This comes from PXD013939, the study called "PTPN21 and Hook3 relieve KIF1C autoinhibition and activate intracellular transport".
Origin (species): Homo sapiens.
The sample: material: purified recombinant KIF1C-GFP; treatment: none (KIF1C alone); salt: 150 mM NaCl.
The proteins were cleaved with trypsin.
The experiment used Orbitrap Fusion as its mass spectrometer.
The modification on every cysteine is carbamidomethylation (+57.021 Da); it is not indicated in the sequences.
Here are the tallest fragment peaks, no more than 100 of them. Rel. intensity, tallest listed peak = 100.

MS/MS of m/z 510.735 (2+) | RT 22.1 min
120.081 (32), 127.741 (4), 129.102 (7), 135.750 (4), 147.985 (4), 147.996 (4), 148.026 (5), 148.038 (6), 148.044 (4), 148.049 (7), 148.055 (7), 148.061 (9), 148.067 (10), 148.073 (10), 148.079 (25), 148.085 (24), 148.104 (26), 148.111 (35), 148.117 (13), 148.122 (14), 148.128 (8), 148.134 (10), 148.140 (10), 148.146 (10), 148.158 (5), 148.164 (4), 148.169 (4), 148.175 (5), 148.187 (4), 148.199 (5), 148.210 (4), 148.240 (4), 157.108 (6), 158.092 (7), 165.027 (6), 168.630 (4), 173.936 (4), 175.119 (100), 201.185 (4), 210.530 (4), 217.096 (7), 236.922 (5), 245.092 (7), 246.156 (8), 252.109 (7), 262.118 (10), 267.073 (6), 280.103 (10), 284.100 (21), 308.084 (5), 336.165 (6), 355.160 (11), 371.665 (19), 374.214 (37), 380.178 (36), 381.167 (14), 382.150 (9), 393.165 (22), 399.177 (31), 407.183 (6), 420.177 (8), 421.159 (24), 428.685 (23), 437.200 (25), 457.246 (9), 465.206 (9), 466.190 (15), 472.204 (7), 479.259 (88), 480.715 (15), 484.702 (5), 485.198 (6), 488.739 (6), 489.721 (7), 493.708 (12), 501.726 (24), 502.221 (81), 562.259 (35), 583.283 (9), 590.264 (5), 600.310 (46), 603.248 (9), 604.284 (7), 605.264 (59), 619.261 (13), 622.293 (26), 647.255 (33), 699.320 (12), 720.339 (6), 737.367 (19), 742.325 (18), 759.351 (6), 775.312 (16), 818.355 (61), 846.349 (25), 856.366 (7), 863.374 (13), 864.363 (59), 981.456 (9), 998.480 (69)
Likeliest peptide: FNHPEQAR and a sodium ion in place of a proton (+21.982 Da), position not fixed by the fragments - 90%
Measured neutral mass: 1019.455 Da
Peak identities:
- 120.081: imm(F)
- 157.108: y1-18
- 158.092: y1-17
- 175.119: y1
- 245.092: b2-17
- 246.156: y2
- 262.118: b2
- 371.665: y6-17(2+)
- 374.214: y3
- 380.178: y6(2+)
- 381.167: b3-18
- 382.150: b3-17
- 399.177: b3
- 428.685: y7-17(2+)
- 437.200: y7(2+)
- 501.726: p-18(2+)
- 502.221: p-17(2+)
- 604.284: y5-18
- 605.264: y5-17
- 619.261: a5
- 622.293: y5
- 647.255: b5
- 742.325: y6-17
- 759.351: y6
- 775.312: b6
- 818.355: a7
- 846.349: b7
- 856.366: y7-17